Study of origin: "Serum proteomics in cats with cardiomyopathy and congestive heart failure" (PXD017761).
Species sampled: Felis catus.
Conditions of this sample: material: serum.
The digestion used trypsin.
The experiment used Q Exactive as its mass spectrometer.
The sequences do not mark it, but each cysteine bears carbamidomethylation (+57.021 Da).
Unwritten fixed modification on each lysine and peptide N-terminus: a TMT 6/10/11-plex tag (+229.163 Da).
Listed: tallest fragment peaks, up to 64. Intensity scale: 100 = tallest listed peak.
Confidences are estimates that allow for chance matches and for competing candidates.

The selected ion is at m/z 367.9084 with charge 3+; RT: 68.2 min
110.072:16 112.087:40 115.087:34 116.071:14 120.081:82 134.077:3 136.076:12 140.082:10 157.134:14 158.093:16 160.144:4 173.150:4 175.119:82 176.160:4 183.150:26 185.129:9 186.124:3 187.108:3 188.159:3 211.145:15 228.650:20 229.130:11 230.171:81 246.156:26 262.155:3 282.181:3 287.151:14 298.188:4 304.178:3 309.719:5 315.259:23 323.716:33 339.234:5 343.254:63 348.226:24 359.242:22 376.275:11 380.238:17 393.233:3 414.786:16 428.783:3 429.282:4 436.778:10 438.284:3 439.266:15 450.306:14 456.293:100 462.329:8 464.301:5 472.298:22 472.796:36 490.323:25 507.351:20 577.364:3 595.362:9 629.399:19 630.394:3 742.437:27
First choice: LFRPLAR
Reliability: 99%
Close rivals: -
Precursor mass error: +1.1 ppm
Explained intensity: 73%
Cleavages seen: 6 of 6
Protein match: Carboxypeptidase N subunit 2 (CPN2, A0ABI7ZCT4)
Taxon: Felis catus
Measured neutral mass: 1100.703 Da
Peak labels:
* 112.087 = immonium R-NH3
* 120.081 = immonium F
* 157.134 = int LA-CO
* 158.093 = y1-NH3
* 175.119 = y1
* 183.150 = int PL-CO
* 185.129 = int LA
* 211.145 = int PL
* 228.650 = y4++
* 229.130 = y2-NH3
* 230.171 = tag ion
* 246.156 = y2
* 282.181 = int PLA
* 298.188 = y5-NH3++
* 304.178 = int FR
* 315.259 = a1
* 323.716 = b3++
* 343.254 = b1
* 359.242 = y3
* 380.238 = y6++
* 428.783 = b5++
* 438.284 = y4-H2O
* 439.266 = y4-NH3
* 456.293 = y4
* 462.329 = a2
* 464.301 = b6++
* 490.323 = b2
* 595.362 = y5-NH3
* 629.399 = b3-NH3
* 742.437 = y6-NH3